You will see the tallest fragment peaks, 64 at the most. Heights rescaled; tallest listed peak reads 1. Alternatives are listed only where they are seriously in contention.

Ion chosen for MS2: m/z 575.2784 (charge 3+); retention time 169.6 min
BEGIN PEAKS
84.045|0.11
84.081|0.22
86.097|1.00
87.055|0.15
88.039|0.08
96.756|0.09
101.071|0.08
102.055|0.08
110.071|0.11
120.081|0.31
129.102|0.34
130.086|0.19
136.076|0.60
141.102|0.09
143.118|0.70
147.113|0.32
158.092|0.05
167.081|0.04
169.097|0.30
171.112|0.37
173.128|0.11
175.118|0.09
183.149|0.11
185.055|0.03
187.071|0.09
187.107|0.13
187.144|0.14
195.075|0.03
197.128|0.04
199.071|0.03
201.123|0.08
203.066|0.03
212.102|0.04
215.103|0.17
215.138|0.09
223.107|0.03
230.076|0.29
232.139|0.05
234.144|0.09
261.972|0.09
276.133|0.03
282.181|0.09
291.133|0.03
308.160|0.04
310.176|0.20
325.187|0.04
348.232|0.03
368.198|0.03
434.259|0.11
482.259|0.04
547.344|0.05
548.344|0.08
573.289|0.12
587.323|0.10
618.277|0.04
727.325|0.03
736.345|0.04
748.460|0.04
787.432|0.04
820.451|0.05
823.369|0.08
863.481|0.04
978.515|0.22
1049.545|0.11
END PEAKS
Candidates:
#1 NPIFQETASYGHFGR (prob. 99%)
Mods: none | Calculated monoisotopic mass: 1722.8114 Da | Error: +1.1 ppm | From protein: S-adenosylmethionine synthase (TRIADDRAFT_64181, B3S5D6) | Measured neutral mass: 1722.813 Da
Interpreted peaks:
BEGIN PEAKS
84.045|0.11 (E-H2O immonium)
84.081|0.22 (n/a)
86.097|1.00 (L/I immonium)
87.055|0.15 (a1)
88.039|0.08 (n/a)
96.756|0.09 (n/a)
101.071|0.08 (Q immonium)
102.055|0.08 (E immonium)
110.071|0.11 (H immonium)
120.081|0.31 (F immonium)
129.102|0.34 (n/a)
130.086|0.19 (n/a)
136.076|0.60 (Y immonium)
141.102|0.09 (n/a)
143.118|0.70 (n/a)
147.113|0.32 (n/a)
158.092|0.05 (y1-NH3)
167.081|0.04 (n/a)
169.097|0.30 (n/a)
171.112|0.37 (n/a)
173.128|0.11 (n/a)
175.118|0.09 (y1)
183.149|0.11 (n/a)
185.055|0.03 (n/a)
187.071|0.09 (n/a)
187.107|0.13 (n/a)
187.144|0.14 (n/a)
195.075|0.03 (b2-NH3)
197.128|0.04 (n/a)
199.071|0.03 (n/a)
201.123|0.08 (n/a)
203.066|0.03 (n/a)
212.102|0.04 (b2)
215.103|0.17 (n/a)
215.138|0.09 (n/a)
223.107|0.03 (n/a)
230.076|0.29 (n/a)
232.139|0.05 (y2)
234.144|0.09 (n/a)
261.972|0.09 (n/a)
276.133|0.03 (n/a)
282.181|0.09 (n/a)
291.133|0.03 (n/a)
308.160|0.04 (b3-NH3)
310.176|0.20 (n/a)
325.187|0.04 (b3)
348.232|0.03 (n/a)
368.198|0.03 (n/a)
434.259|0.11 (n/a)
482.259|0.04 (n/a)
547.344|0.05 (n/a)
548.344|0.08 (n/a)
573.289|0.12 (y5)
587.323|0.10 (n/a)
618.277|0.04 (y11-NH3++)
727.325|0.03 (n/a)
736.345|0.04 (y6)
748.460|0.04 (n/a)
787.432|0.04 (n/a)
820.451|0.05 (n/a)
823.369|0.08 (y7)
863.481|0.04 (n/a)
978.515|0.22 (n/a)
1049.545|0.11 (n/a)
END PEAKS

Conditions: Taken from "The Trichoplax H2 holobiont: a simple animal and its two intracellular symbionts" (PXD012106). The material is from Trichoplax sp. H2. Recorded for this sample: material: whole animals. Protease for the digest: trypsin. Setup: Q Exactive, HCD.